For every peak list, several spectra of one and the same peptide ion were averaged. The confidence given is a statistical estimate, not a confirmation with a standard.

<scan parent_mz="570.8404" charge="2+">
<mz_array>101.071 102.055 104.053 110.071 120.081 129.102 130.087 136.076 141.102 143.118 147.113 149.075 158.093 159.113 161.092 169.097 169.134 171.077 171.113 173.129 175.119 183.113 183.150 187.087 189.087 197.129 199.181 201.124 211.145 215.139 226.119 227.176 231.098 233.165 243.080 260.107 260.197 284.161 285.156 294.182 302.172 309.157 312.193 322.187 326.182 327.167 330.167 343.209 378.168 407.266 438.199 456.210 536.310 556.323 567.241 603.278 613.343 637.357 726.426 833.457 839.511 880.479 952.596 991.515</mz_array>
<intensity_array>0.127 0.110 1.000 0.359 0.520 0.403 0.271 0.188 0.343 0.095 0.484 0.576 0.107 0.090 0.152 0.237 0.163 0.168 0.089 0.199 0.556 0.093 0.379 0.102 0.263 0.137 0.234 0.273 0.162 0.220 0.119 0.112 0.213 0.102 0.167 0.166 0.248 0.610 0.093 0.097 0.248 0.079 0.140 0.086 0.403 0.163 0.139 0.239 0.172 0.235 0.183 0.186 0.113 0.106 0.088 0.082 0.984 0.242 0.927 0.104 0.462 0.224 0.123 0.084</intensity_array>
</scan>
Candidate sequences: {"TSLLLGNVPAR": 0.99}
Modified residues: none | Calculated monoisotopic mass: 1139.6663 Da | Share of listed intensity explained: 34% | Bonds covered: 7 of 10 | Protein: 5-methyltetrahydropteroyltriglutamate--homocysteine methyltransferase (metE, P25665) | Taxon: Escherichia coli
Marked peaks:
mz,ion
175.119,y1
343.209,y3
556.323,y5
613.343,y6
726.426,y7
839.511,y8
952.596,y9
189.087,b2
302.172,b3
158.093,y1-NH3
326.182,y3-NH3
171.077,b2-H2O
284.161,b3-H2O
161.092,a2
285.156,internal-LGN

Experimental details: In terms of species, the sample is from Escherichia coli. The experiment used HCD for fragmentation.